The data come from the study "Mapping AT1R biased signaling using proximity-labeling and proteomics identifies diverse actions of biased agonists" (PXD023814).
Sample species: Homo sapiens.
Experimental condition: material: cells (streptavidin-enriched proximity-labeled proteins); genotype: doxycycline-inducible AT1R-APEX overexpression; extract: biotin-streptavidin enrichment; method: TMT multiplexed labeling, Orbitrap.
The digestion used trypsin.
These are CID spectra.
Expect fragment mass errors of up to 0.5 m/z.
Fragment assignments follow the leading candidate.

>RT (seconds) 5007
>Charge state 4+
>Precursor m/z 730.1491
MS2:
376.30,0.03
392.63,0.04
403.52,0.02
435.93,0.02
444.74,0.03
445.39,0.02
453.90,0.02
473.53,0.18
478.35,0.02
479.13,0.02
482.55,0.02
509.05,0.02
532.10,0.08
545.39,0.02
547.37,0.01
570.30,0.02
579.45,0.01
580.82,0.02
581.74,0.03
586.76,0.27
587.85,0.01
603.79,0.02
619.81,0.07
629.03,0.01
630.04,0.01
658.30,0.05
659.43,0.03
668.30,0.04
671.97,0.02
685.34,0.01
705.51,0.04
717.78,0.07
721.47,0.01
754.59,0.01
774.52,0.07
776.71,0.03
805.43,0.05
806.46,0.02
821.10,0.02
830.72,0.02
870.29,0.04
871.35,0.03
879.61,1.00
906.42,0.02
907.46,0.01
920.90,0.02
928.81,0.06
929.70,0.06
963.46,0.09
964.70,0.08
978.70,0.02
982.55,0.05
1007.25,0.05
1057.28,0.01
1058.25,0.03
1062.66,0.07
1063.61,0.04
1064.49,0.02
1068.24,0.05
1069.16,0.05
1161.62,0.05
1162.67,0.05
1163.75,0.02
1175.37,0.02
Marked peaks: 376.30 y1 +K(+229.16), 586.76 y14³⁺, 658.30 b4, 805.43 b5 +F, 963.46 b7 +TG, 1062.66 b8 +V, 532.10 b8²⁺, 1161.62 b9 +V, 1068.24 b18²⁺, 659.43 b4 isotope, 806.46 b5 isotope, 1063.61 b8 isotope
Matches:
1) (+229.16)-GEELFTGVVPILVELDGDVNGHK(+229.16), carrying a sodium ion in place of a proton (+21.982 Da) at an undetermined site (probable)
From protein: Green fluorescent protein (GFP, P42212)